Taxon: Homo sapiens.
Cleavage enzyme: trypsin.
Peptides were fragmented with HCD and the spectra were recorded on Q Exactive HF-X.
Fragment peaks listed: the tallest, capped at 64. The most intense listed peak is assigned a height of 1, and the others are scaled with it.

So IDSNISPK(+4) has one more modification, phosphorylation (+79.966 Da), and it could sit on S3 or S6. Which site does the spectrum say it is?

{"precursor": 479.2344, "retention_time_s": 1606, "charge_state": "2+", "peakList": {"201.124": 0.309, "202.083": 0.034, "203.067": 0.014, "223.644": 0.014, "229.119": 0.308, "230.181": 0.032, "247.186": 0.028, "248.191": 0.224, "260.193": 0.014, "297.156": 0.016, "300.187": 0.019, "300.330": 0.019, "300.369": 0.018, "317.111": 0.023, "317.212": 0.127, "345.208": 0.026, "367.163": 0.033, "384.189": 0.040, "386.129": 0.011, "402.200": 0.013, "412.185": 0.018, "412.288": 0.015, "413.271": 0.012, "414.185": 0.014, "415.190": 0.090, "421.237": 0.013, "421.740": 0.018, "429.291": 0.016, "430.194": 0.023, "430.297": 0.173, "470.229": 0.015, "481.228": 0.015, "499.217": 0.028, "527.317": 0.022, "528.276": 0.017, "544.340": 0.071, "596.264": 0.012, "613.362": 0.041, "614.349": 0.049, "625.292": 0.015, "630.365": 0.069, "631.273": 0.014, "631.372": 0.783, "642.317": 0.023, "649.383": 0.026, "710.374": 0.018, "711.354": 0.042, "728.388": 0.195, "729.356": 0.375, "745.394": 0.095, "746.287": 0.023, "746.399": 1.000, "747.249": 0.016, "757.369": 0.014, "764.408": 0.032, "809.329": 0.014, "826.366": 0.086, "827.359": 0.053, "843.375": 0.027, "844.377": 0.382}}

With the modification on S6 there is a fit to y3 at 415.190, b4 at 430.194 and y5 at 642.317; with it on S3 there is not. It sits on S6: IDSNIS(ph)PK(+4).

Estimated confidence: 0.99
Peak labels:
* 201.124 = a2
* 202.083 = int SN
* 203.067 = int DS
* 229.119 = b2
* 230.181 = y2-H2O
* 248.191 = y2
* 317.111 = int DSN
* 317.212 = y3-H3PO4
* 402.200 = a4
* 412.185 = b4-H2O
* 415.190 = y3
* 430.194 = b4
* 430.297 = y4-H3PO4
* 470.229 = precursor-H2O^2
* 528.276 = y4
* 544.340 = y5-H3PO4
* 625.292 = y5-NH3
* 631.372 = y6-H3PO4
* 642.317 = y5
* 729.356 = y6
* 746.399 = y7-H3PO4
* 826.366 = y7-H2O
* 844.377 = y7